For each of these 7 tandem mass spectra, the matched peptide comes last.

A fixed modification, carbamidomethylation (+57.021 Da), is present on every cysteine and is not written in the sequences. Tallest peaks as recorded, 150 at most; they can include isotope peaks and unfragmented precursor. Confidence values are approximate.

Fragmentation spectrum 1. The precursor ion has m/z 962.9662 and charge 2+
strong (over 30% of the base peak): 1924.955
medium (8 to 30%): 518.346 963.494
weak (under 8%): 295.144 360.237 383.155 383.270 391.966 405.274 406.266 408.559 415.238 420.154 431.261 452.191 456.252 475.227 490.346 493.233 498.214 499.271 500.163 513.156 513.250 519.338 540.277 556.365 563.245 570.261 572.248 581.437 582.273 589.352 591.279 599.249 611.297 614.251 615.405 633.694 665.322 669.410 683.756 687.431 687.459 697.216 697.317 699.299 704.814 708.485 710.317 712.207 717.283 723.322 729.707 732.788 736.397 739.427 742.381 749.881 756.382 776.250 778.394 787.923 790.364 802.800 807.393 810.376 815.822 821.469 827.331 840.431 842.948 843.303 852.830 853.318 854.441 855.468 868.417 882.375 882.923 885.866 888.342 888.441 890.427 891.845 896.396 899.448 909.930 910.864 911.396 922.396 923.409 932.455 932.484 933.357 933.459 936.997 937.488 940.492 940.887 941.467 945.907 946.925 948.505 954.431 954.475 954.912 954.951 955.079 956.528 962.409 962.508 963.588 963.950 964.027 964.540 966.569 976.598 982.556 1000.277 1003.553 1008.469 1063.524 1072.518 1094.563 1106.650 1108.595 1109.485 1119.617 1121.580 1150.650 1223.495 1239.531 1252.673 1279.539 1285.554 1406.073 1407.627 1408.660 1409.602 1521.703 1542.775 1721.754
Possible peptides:
1. KYLLPAMWDPQSSTCK (90%)
Error: -2.3 ppm
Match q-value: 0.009
Organism: Arabidopsis thaliana
Order taken from the database: K1-L4, P5-A6, M7-W8, D9-P10, Q11-K16
Assigned peaks:
490.346: a(4)
518.346: b(4)
669.410: b(6)-NH3
710.317: y(6)
890.427: y(15)-NH3²⁺
922.396: y(8)
954.475: precursor-NH3²⁺
1003.553: b(8)
1239.531: y(10)
1407.627: y(12)
1924.955: precursor

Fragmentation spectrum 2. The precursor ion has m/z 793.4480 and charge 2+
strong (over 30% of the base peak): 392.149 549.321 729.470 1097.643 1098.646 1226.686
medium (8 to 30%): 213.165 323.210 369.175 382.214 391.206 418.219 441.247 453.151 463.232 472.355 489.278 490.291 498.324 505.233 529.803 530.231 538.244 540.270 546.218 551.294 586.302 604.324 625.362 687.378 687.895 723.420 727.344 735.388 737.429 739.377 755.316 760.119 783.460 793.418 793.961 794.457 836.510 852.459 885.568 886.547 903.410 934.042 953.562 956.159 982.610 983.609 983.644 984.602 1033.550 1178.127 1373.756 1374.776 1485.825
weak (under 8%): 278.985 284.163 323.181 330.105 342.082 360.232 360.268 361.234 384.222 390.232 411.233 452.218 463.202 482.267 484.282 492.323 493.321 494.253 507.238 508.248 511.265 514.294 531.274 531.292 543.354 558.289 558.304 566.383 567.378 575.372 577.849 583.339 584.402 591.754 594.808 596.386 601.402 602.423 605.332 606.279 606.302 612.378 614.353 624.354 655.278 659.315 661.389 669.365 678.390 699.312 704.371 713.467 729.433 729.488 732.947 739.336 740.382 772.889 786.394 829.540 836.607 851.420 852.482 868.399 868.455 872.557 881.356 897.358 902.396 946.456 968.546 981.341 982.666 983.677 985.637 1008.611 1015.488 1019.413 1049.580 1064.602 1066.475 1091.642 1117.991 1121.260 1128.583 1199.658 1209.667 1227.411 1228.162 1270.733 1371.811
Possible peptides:
1. VIFEDPGVQELLVK (90%)
Error: +3.2 ppm
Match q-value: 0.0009
Order taken from the database: V1-I2, P6-V8, L11-K14
Assigned peaks:
213.165: b(2)
360.232: b(3)
472.355: y(4)
489.278: b(4)
549.321: y(10)²⁺
586.302: b(5)-H2O
601.402: y(5)
687.378: y(12)²⁺
729.470: y(6)
982.610: y(9)
983.609: y(9) iso1
1097.643: y(10)
1098.646: y(10) iso1
1209.667: y(11)-NH3
1226.686: y(11)
1373.756: y(12)

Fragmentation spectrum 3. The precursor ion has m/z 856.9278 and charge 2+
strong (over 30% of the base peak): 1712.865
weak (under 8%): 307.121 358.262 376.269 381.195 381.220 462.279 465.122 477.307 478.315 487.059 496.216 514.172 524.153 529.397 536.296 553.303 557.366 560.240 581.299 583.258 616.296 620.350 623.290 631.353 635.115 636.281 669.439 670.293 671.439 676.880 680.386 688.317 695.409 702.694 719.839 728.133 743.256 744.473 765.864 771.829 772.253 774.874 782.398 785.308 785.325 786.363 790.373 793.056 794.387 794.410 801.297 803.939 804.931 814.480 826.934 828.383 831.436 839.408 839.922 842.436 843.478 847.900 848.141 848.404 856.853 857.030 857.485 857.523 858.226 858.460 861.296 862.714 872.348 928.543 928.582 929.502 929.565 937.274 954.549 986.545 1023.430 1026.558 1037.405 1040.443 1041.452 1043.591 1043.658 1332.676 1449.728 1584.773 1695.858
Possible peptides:
1. KHDDSSDSPAPVTTKK (90%)
Error: +2.0 ppm
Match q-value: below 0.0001
Order taken from the database: H2-D3, P11-V12
Assigned peaks:
381.195: b(3)
477.307: y(4)
496.216: b(4)
560.240: b(11)-H2O²⁺
583.258: b(5)
719.839: b(14)²⁺
744.473: y(7)
774.874: b(15)-H2O²⁺
785.308: b(7)
848.404: precursor-NH3²⁺
872.348: b(8)
928.543: y(9)
1026.558: y(10)-NH3
1040.443: b(10)
1041.452: b(10) iso1
1043.591: y(10)
1332.676: y(13)
1584.773: y(15)

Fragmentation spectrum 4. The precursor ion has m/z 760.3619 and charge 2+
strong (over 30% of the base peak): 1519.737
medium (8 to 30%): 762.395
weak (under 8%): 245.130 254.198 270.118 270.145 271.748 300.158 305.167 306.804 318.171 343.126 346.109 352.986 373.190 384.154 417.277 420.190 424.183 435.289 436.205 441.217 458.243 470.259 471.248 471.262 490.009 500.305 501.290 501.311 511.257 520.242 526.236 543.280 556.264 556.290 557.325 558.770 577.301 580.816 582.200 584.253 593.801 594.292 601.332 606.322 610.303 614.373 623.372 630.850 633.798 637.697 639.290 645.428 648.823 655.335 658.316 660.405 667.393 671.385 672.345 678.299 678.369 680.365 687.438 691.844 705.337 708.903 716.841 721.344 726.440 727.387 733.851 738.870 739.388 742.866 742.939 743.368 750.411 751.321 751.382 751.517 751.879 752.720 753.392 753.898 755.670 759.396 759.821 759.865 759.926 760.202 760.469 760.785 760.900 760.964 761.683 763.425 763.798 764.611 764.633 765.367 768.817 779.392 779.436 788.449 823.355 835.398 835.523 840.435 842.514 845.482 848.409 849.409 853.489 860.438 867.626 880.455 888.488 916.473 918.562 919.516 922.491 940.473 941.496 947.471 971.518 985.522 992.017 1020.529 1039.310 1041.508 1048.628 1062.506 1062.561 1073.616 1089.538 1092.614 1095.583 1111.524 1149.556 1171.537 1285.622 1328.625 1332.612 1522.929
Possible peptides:
1. ATERDVYEFFSR (90%)
Error: -0.7 ppm
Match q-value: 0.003
Order taken from the database: A1-R4, F10-R12
Assigned peaks:
441.217: b(4)-NH3
458.243: b(4)
556.264: b(9)²⁺
556.290: y(4)
835.398: b(7)
848.409: y(6)
947.471: y(7)
1062.506: y(8)
1111.524: b(9)

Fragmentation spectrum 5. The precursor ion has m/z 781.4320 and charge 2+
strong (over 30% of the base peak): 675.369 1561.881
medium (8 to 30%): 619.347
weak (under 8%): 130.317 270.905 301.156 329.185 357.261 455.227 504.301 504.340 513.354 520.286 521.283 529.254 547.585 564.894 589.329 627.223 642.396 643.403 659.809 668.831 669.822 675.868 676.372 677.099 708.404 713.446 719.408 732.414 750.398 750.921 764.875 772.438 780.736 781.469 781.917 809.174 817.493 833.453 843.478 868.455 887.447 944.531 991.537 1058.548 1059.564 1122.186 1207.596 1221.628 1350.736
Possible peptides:
1. VLKYDTEAERLPK (90%)
Error: -1.1 ppm
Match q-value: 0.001
Order taken from the database: V1-L2, T6-E7, R10-K13
Assigned peaks:
513.354: y(4)
619.347: b(5)
642.396: y(5)
675.369: y(11)²⁺
675.868: y(11)²⁺ iso1
676.372: y(11)²⁺ iso2
713.446: y(6)
772.438: precursor-H2O²⁺
1058.548: y(9)
1221.628: y(10)

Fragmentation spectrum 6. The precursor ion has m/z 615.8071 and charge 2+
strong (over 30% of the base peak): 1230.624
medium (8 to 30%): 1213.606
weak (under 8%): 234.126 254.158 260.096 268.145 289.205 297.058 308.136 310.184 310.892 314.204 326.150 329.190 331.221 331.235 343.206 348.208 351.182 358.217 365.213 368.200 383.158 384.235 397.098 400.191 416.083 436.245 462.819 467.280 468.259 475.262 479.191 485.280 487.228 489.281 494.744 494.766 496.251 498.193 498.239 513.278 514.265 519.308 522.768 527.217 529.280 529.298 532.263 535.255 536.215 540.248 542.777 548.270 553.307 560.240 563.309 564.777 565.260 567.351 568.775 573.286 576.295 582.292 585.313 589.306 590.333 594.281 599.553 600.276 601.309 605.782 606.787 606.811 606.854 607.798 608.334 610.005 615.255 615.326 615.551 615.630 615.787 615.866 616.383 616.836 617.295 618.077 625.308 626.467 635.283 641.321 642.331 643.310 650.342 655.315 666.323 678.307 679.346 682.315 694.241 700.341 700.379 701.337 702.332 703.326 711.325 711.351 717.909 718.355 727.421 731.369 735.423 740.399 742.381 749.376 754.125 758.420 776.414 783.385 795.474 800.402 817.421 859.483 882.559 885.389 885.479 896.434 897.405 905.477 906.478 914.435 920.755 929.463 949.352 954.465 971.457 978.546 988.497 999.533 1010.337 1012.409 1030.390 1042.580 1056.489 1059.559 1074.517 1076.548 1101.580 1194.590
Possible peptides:
1. ELGNVEEERR (90%)
Error: -0.3 ppm
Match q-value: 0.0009
Order taken from the database: G3-N4
Assigned peaks:
331.221: y(2)
494.744: y(8)²⁺
496.251: b(5)-NH3
513.278: b(5)
542.777: y(9)-NH3²⁺
589.306: y(4)
606.811: precursor-H2O²⁺
700.341: y(5)-H2O
701.337: y(5)-NH3
718.355: y(5)
800.402: y(6)-NH3
817.421: y(6)
914.435: y(7)-NH3
971.457: y(8)-NH3
988.497: y(8)
1056.489: b(9)
1101.580: y(9)

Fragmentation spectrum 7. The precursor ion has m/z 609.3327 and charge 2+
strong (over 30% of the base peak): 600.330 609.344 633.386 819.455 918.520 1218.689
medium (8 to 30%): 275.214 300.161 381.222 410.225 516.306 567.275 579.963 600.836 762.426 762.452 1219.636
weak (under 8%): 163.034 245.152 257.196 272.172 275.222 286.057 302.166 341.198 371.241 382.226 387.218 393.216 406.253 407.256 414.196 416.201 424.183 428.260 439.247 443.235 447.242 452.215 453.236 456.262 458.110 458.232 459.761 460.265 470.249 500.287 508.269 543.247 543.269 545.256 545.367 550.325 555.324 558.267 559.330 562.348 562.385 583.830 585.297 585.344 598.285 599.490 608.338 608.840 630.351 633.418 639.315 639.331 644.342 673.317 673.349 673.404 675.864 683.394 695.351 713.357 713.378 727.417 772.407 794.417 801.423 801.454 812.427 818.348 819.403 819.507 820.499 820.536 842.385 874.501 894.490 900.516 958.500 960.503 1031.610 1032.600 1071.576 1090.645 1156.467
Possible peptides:
1. EGIVGEAGVMKK (99%)
Error: +1.9 ppm
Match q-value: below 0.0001
Order taken from the database: E1-G2
Assigned peaks:
275.214: y(2)
300.161: b(3)
381.222: b(4)-H2O
382.226: b(4)-H2O iso1
406.253: y(3)
407.256: y(3) iso1
410.225: y(8)²⁺
459.761: y(9)²⁺
460.265: y(9)²⁺ iso1
516.306: y(10)²⁺
562.348: y(5)
567.275: b(6)-H2O
585.297: b(6)
600.330: precursor-H2O²⁺
600.836: precursor-H2O²⁺ iso1
609.344: precursor²⁺
633.386: y(6)
695.351: b(8)-H2O
713.357: b(8)
762.426: y(7)
794.417: b(9)-H2O
801.454: y(8)-H2O
812.427: b(9)
819.455: y(8)
900.516: y(9)-H2O
918.520: y(9)
1031.610: y(10)
1071.576: b(11)

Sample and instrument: Sample source (organism): Arabidopsis thaliana. Conditions of this sample: material: seedlings; time: 10 days; extract: anti-GFP immunoprecipitation. Enzymatic digestion was performed using trypsin. Fragmentation was carried out by CID, with timsTOF Pro as the instrument.